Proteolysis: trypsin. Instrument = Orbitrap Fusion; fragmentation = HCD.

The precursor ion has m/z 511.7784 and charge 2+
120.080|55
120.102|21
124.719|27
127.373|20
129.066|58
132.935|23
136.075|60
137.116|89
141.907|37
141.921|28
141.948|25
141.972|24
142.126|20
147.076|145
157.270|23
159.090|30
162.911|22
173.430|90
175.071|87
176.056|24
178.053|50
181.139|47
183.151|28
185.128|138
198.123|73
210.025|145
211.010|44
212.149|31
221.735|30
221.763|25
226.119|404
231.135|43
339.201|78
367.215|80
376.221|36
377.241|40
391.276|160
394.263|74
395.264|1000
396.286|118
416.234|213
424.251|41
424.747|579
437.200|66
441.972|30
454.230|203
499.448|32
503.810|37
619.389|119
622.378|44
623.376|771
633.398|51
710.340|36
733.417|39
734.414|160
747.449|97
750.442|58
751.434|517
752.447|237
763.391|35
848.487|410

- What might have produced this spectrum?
  SSPQLDPLR(+10)
Confidence in the match: almost certain, 99%

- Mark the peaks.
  {"y3": 395.264, "y5": 623.376, "y7^2+": 424.747, "y6": 751.434, "y7": 848.487, "internal-PQ": 226.119, "y7-NH3^2+": 416.234, "internal-PQLD": 454.230, "y6-NH3": 734.414, "a2": 147.076, "y1": 185.128, "b2": 175.071, "y6-H2O^2+": 367.215, "internal-PQL": 339.201, "internal-PQ-CO": 198.123, "y6-H2O": 733.417, "y6^2+": 376.221}

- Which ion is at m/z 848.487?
  The ion observed at m/z 848.487 is y7. It represents the last 7 residues (PQLDPLR), charge 1+.

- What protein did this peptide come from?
  Protein LSM14 homolog A (LSM14A, Q8ND56), residues 182 to 190.

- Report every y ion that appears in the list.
  y1, y3, y5, y6 and y7.